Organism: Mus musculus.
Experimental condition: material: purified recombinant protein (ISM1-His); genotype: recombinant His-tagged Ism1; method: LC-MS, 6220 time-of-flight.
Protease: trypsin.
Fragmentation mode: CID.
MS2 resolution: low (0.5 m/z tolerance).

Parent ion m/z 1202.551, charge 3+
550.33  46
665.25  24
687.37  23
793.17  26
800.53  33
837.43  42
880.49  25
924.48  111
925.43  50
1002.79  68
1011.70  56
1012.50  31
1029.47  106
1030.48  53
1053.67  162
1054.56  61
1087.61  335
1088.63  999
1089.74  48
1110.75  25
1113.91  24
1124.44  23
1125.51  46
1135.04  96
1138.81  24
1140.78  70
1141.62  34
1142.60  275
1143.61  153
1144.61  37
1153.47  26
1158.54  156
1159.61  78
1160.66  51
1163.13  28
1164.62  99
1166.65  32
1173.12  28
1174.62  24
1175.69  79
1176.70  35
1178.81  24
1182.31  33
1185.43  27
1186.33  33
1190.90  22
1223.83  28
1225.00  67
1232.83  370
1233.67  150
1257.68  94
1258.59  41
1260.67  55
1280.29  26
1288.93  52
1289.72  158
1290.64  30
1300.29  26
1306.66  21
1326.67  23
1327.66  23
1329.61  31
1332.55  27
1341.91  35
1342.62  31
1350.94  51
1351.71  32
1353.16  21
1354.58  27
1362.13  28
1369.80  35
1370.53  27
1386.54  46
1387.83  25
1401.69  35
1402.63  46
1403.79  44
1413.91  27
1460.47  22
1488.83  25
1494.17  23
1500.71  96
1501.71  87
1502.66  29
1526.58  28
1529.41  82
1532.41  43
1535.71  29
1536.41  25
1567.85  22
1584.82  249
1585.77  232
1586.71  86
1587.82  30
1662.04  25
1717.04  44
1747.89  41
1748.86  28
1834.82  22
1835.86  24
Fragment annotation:
* 550.33 = y4
* 687.37 = b5
* 800.53 = b6
* 837.43 = y7
* 924.48 = y8
* 925.43 = y8 iso1
* 1029.47 = b8
* 1030.48 = b8 iso1
* 1053.67 = y18²⁺
* 1087.61 = y9
* 1142.60 = b9
* 1143.61 = b9 iso1
* 1158.54 = y10
* 1159.61 = y10 iso1
* 1232.83 = y21²⁺
* 1257.68 = y11
* 1258.59 = y11 iso1
* 1326.67 = b11
* 1327.66 = b11 iso1
* 1500.71 = b12
* 1501.71 = b12 iso1
* 1584.82 = y14
* 1585.77 = y14 iso1
* 1747.89 = y15
* 1748.86 = y15 iso1
* 1834.82 = y16
* 1835.86 = y16 iso1
Suggested sequence: [+27.9949]-YMHKVINDLPSC[+71.0371]PC[+71.0371]SYPTEVAYSTADIFDR
Match confidence: 30%
Next best: YMHK[+27.9949]VINDLPSC[+71.0371]PC[+71.0371]SYPTEVAYSTADIFDR (5%)
Precursor neutral mass: 3604.631 Da